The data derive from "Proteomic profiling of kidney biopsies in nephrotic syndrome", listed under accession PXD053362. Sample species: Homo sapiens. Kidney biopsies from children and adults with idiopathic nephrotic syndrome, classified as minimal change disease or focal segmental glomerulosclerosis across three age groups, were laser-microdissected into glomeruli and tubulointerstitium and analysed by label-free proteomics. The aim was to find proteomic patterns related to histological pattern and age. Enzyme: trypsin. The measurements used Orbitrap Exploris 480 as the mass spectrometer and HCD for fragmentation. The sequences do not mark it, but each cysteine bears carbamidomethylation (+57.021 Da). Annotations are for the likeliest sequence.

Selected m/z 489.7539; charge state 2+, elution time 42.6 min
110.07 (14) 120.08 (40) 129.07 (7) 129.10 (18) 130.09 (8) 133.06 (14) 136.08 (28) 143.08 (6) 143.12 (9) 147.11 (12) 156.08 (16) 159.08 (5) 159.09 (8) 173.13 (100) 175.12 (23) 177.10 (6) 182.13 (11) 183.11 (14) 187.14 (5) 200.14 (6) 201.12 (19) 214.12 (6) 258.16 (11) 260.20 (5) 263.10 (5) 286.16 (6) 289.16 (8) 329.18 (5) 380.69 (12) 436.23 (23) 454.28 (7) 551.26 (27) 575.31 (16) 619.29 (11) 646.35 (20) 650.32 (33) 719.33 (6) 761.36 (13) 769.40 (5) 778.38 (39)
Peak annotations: 120.08 [imm. F], 173.13 [a2], 175.12 [y1], 183.11 [b2-H2O], 201.12 [b2], 263.10 [DF internal], 289.16 [y2], 329.18 [b3], 380.69 [y6-H2O²⁺], 436.23 [y3], 551.26 [y4], 650.32 [y5], 761.36 [y6-NH3], 778.38 [y6]
Potential peptides:
#1 SIQVDFNR (very high)
Modifications: none
Elemental formula: C42H67N13O14
Explained intensity: 57%
Protein: Cytoplasmic aconitate hydratase (ACO1, P21399)
Residues: 127-134
Neutral mass: 977.493 Da
Cleavage: one end was not made by the enzyme
Order taken from the database: S1-I2